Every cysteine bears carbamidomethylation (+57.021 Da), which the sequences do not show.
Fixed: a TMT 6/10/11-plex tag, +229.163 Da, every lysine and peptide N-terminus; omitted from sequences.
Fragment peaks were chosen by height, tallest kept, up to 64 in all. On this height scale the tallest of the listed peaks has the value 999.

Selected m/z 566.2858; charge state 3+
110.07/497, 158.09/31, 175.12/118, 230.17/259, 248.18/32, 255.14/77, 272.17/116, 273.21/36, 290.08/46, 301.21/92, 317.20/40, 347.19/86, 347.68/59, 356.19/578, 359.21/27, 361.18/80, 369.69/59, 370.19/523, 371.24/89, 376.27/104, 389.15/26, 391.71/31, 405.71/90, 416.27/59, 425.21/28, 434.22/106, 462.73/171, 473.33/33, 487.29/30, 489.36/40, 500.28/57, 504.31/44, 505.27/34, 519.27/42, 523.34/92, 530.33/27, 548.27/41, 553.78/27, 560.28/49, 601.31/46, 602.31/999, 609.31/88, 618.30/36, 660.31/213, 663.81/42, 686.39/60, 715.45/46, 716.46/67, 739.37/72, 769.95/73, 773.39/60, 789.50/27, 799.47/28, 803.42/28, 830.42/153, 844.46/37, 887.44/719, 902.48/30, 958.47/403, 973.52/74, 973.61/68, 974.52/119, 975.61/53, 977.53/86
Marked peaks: 602.31 -> b3, 887.44 -> y8, 370.19 -> b4(2+), 110.07 -> imm. H, 958.47 -> y9, 230.17 -> whole tag, 660.31 -> y5, 462.73 -> b7(2+), 830.42 -> y7, 175.12 -> y1, 272.17 -> y2, 434.22 -> b6(2+), 301.21 -> b1, 405.71 -> b5(2+), 371.24 -> y3, 361.18 -> b4-H2O(2+), 255.14 -> y2-NH3, 739.37 -> b4, 773.39 -> y6, 500.28 -> y4, 560.28 -> precursor-H2O(3+), 290.08 -> int. CE, 519.27 -> b8(2+), 663.81 -> b10(2+), 548.27 -> y10(2+), 273.21 -> a1, 158.09 -> y1-NH3, 487.29 -> b2, 425.21 -> b6-H2O(2+), 389.15 -> int. CEV
Proposed peptide: AWDHAGGLCEVPR 0.99
Modifications: only the fixed ones; Calculated monoisotopic mass: 1695.8354 Da; Error: +0.1 ppm; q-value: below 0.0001; Protein match: C-type lectin domain family 18 member A (CLEC18A, A0ABI7W0U7); Organism: Felis catus; Order not shown by the fragments: none

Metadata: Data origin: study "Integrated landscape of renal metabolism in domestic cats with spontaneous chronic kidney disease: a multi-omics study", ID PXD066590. Species: Felis catus. Enzyme: trypsin. Measured on Orbitrap Fusion Lumos.